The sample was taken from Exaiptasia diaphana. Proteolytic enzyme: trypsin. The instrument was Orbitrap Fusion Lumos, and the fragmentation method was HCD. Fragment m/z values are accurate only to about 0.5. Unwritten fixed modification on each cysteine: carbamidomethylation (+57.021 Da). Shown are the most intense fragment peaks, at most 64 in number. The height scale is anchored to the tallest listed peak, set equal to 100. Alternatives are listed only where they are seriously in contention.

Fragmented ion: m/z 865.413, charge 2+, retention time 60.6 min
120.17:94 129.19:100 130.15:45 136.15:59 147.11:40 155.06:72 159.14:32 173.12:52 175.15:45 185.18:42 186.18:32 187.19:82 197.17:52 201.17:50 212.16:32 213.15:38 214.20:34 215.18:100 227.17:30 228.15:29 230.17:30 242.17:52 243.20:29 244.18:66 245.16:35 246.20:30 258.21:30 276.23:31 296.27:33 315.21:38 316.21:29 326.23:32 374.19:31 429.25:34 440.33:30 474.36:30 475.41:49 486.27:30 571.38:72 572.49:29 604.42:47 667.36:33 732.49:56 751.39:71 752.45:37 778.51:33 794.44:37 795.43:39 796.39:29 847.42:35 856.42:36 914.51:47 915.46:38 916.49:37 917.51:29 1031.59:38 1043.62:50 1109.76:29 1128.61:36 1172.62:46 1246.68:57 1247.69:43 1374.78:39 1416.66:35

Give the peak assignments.
b2: 215.18
y1-H2O: 129.19
immonium F: 120.17
a2: 187.19
y6: 751.39
immonium Y: 136.15
b2-H2O: 197.17
y8: 1043.62
y4: 475.41
y7: 914.51
y5: 604.42
y9: 1172.62
y1: 147.11
y6 iso1: 752.45
precursor-H2O++: 856.42
y11: 1416.66
b4: 429.25
b3-H2O: 296.27

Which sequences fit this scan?
* LTVDEEEYFENLTK [0.99]

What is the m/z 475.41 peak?
The ion observed at m/z 475.41 is y4. It represents the last 4 residues (NLTK), charge 1+.